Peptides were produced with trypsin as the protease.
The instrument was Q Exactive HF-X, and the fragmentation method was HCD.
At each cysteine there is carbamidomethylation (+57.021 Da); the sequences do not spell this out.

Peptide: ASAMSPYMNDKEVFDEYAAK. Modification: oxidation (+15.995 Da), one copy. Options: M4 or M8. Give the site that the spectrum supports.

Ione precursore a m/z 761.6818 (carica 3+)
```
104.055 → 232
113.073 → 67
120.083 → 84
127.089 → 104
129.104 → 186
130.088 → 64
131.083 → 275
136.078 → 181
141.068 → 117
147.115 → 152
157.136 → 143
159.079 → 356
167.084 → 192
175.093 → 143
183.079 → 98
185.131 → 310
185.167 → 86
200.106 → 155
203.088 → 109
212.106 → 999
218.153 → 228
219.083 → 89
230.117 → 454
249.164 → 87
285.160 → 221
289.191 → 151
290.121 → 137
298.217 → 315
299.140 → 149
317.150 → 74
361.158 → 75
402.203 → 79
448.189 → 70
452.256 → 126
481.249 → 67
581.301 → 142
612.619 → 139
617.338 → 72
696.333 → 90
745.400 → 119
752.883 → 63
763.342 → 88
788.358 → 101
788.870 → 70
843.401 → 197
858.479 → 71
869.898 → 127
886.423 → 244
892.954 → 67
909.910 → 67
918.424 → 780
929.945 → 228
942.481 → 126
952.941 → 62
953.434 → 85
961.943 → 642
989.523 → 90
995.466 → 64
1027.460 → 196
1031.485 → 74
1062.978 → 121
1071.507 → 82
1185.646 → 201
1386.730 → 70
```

The location is M8: ASAMSPYM[+15.9949]NDKEVFDEYAAK. Placement on M8 fits y14^2 at 869.898, y15^2 at 918.424 and y16^2 at 961.943; placement on M4 does not.

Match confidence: 99%
Fragment annotation: 104.055 [Imm-M], 120.083 [Imm-F], 129.104 [y1-18], 130.088 [y1-17], 131.083 [a2], 136.078 [Imm-Y], 141.068 [b2-18], 147.115 [y1], 159.079 [b2], 175.093 [int. AM-28], 203.088 [int. AM], 212.106 [b3-18], 218.153 [y2], 219.083 [int. MS], 230.117 [b3], 289.191 [y3], 290.121 [int. SAM], 361.158 [b4], 448.189 [b5], 452.256 [y4], 581.301 [y5], 696.333 [y6], 788.358 [y13^2], 843.401 [y7], 869.898 [y14^2], 886.423 [y15-64^2], 909.910 [y15-17^2], 918.424 [y15^2], 929.945 [y16-64^2], 952.941 [y16-18^2], 953.434 [y16-17^2], 961.943 [y16^2], 995.466 [y17-64^2], 1027.460 [y17^2], 1062.978 [y18^2], 1071.507 [y9]